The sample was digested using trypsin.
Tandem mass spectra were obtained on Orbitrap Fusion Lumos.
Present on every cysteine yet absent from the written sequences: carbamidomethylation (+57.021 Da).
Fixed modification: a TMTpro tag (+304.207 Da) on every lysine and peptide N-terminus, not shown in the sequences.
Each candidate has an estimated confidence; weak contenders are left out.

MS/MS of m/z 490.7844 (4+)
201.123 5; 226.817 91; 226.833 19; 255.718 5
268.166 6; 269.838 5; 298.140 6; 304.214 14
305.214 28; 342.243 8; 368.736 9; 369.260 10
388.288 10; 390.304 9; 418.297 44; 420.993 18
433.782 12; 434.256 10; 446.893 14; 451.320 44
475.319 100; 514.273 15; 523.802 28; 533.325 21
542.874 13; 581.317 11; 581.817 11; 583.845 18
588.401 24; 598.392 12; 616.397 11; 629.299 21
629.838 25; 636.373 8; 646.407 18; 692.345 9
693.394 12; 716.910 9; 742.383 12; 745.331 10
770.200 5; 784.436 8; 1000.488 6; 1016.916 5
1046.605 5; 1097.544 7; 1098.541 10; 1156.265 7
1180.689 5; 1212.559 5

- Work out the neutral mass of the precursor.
  1959.108 Da [(m/z − 1.00728) × 4].

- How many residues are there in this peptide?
  A total of 11 residues.

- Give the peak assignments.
  y2^2 +KR = 304.214; y3^2 +E = 368.736; y5 +FY = 1046.605; y5^2 = 523.802; y6^2 +D = 581.317; y7^2 +P = 629.838; b1 +L = 418.297; b2 +G = 475.319; b3 +I = 588.401; a1 = 390.304; tag ion = 305.214; y6^2+i = 581.817

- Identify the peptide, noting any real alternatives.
  LGINPDFYEKR, 99%

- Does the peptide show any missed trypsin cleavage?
  Number missed: 1, directly after K10.

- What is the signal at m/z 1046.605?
  What appears at m/z 1046.605 is y5, namely the last 5 residues (FYEKR), charge 1+.